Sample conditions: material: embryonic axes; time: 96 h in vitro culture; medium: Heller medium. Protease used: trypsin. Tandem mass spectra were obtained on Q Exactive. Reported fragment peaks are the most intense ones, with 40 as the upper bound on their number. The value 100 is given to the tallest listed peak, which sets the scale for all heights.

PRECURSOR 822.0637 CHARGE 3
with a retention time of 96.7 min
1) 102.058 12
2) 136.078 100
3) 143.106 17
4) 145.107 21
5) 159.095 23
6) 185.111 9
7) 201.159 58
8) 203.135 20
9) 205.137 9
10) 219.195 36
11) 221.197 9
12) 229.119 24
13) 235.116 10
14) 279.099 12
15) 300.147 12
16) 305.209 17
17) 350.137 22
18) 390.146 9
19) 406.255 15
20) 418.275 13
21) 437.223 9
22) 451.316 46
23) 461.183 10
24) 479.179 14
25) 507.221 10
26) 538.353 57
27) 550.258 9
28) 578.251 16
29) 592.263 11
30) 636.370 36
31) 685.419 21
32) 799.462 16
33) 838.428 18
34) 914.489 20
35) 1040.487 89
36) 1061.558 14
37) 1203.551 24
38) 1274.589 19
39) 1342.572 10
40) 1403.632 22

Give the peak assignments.
451.316 -> y1, 538.353 -> y2, 685.419 -> y3, 799.462 -> y4, 914.489 -> y5, 1061.558 -> y6, 636.370 -> b3, 838.428 -> b5, 1040.487 -> b7, 1203.551 -> b8, 1274.589 -> b9, 1403.632 -> b10, 279.099 -> int DY, 350.137 -> int DYA, 479.179 -> int DYAE, 136.078 -> Y immonium

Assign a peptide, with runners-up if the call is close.
(itraq8)-TMVSDSDYAEFDNFSK(itraq8)
Estimated probability: 99%

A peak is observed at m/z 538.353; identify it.
m/z 538.353, ion y2, the last 2 residues (SK), charge 1+.